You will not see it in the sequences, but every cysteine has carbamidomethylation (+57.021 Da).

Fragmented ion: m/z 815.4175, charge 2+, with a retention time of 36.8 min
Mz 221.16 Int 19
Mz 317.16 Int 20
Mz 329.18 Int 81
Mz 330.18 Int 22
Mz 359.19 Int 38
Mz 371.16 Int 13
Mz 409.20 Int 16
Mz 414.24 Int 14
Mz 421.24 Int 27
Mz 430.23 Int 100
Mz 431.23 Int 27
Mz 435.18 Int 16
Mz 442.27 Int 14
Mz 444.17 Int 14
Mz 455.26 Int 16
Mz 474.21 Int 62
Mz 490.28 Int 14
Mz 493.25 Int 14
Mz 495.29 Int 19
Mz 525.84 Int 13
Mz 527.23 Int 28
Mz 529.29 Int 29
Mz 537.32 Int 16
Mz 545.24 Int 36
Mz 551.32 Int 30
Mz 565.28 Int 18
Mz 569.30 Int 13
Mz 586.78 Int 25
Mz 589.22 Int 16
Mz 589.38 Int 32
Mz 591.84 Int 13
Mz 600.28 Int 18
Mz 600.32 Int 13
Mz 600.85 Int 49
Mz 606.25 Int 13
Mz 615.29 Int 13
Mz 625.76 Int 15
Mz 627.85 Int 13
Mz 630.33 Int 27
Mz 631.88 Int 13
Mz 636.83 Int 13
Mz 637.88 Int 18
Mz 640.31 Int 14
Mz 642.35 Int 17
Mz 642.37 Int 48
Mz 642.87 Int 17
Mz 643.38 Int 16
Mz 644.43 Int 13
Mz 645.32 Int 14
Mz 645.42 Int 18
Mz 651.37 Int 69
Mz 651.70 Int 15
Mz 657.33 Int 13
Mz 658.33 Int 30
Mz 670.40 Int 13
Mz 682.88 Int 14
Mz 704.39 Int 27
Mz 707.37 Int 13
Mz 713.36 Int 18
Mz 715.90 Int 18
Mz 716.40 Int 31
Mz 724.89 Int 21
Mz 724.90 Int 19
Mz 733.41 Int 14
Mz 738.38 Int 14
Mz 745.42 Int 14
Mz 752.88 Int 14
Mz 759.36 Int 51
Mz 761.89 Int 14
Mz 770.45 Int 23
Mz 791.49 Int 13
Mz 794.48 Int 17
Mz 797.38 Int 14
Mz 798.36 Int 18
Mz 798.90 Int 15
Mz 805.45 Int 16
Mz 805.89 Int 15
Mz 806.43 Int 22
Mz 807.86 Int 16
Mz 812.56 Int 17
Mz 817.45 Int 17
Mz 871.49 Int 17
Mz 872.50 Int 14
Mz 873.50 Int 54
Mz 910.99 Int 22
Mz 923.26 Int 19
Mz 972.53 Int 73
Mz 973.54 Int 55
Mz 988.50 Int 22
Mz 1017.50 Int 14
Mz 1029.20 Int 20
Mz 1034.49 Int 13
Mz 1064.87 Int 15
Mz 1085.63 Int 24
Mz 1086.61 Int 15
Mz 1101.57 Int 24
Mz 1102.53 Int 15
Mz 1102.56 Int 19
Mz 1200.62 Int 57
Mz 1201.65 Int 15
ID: SAAEDALTTKLVTFY, almost certain, 99%
PTMs: none; Formula: C74H116N16O25; Calculated mass: 1628.8298 Da; Mass error: -5.7 ppm; Intensity explained: 44%; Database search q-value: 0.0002; Protein match: Ketimine reductase mu-crystallin (CRYM, Q14894); Taxon: Homo sapiens; Neutral mass: 1628.820 Da
Annotation: 329.18 = y2, 359.19 = b4, 430.23 = y3, 431.23 = y3 iso1, 474.21 = b5, 527.23 = b6-H2O, 529.29 = y4, 545.24 = b6, 600.85 = b12^2, 640.31 = b7-H2O, 642.37 = y5, 651.37 = b13^2, 658.33 = b7, 759.36 = b8, 770.45 = y6, 806.43 = parent-H2O^2, 871.49 = y7, 972.53 = y8, 973.54 = y8 iso1, 988.50 = b10, 1085.63 = y9, 1086.61 = y9 iso1, 1101.57 = b11, 1102.53 = b11 iso1, 1200.62 = b12, 1201.65 = b12 iso1

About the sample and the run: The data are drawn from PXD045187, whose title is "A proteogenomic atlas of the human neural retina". Sample from Homo sapiens. The protein sample was treated with chymotrypsin for digestion. Measured on timsTOF Pro 2. Expect fragment mass errors of up to 0.5 m/z.